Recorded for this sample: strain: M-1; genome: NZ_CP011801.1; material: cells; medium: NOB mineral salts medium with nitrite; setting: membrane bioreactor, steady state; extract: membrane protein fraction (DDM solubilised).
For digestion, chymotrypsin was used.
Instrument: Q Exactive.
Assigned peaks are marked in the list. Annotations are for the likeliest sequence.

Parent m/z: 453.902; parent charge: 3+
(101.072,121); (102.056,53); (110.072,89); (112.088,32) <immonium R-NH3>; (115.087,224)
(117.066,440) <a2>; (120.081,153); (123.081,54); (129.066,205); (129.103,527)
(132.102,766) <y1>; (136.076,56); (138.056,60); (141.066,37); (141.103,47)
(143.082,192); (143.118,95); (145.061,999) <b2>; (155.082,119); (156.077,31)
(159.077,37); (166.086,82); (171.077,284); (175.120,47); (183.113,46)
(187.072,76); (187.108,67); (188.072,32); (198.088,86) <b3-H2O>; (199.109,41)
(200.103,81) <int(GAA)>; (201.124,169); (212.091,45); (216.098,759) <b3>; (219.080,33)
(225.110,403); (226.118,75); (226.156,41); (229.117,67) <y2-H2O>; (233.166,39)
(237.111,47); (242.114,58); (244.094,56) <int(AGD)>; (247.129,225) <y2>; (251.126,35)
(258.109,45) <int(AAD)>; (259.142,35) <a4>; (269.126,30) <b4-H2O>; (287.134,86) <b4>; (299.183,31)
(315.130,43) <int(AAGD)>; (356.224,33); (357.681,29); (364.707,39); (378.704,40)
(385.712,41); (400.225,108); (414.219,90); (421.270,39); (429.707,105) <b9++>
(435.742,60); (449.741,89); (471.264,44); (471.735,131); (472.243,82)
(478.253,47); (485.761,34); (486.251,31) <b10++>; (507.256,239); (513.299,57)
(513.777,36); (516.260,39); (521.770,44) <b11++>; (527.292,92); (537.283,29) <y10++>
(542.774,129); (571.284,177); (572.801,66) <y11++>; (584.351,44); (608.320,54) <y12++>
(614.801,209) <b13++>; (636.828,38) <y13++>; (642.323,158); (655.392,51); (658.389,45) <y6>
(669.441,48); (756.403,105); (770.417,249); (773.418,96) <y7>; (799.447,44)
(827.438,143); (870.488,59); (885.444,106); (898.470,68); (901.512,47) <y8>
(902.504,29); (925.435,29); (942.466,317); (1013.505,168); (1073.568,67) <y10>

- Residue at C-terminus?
  L/I = leucine or isoleucine.

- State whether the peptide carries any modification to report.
  No reportable modification.

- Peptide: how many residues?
  Its length is 14 residues.

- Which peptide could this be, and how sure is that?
  SGAAGDKDRLAADL (confidence 0.99)

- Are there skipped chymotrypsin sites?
  1, on the C-terminal side of L10.

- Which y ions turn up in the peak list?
  y1, y2, y6, y7, y8, y10, y11, y12 and y13.